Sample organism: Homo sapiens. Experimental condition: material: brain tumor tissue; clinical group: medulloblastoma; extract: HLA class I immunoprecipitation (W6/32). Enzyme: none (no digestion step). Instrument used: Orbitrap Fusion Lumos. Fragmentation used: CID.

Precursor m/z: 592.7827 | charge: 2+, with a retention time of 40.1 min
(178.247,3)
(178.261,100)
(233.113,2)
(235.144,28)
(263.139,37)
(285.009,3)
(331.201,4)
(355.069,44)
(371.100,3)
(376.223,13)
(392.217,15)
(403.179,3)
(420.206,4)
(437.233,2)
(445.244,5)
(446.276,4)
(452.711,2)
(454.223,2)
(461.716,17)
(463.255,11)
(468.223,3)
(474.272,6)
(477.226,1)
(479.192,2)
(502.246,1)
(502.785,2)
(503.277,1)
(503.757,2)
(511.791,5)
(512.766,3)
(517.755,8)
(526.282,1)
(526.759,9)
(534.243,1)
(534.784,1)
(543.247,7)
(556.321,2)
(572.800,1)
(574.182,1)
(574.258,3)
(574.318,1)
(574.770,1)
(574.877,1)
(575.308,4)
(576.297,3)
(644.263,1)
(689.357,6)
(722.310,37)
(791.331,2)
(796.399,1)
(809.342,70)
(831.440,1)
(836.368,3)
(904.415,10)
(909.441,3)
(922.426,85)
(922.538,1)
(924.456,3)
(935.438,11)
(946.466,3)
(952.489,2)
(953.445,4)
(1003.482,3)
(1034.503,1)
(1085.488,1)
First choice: VYLSPRDDGY
Confidence: firm
Modifications: none | Formula: C53H77N13O18 | Matched intensity: 54% | Stretches of unproven order: P5-D7
Peak annotations: 235.144 is a_2; 263.139 is b_2; 376.223 is b_3; 445.244 is b_4-H2O; 452.711 is y_8-H2O^2; 461.716 is y_8^2; 463.255 is b_4; 502.246 is b_9^2; 534.243 is y_9-H2O^2; 543.247 is y_9^2; 722.310 is y_6; 791.331 is y_7-H2O; 809.342 is y_7; 831.440 is b_7; 904.415 is y_8-H2O; 922.426 is y_8; 946.466 is b_8; 1003.482 is b_9; 1085.488 is y_9